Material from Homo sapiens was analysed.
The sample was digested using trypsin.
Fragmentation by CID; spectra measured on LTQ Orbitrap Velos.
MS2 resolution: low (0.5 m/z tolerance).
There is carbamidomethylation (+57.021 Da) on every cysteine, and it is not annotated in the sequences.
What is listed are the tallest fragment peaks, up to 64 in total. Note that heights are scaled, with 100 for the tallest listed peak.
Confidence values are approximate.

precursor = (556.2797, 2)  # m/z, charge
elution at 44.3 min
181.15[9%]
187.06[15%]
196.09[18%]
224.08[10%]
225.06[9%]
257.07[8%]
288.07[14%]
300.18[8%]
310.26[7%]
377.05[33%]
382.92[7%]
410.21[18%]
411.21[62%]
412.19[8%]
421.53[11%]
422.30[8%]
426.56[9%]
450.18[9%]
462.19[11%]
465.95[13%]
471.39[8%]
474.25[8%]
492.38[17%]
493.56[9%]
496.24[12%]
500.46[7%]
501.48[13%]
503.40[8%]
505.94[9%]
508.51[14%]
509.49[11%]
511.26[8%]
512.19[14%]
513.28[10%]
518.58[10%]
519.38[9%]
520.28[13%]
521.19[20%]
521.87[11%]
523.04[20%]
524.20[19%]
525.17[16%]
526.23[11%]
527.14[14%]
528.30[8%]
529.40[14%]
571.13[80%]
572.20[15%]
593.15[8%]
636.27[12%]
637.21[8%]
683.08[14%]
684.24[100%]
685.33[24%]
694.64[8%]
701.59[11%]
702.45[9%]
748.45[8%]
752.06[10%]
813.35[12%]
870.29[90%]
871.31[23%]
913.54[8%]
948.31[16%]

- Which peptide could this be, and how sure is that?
  QLGELCTER[+6.0201], firm, 99%

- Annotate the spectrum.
  181.15 = y1, 224.08 = b2-H2O, 310.26 = y2, 410.21 = b4-H2O, 411.21 = y3, 412.19 = y3 isotope, 492.38 = y8^2+, 571.13 = y4, 572.20 = y4 isotope, 684.24 = y5, 685.33 = y5 isotope, 813.35 = y6, 870.29 = y7, 871.31 = y7 isotope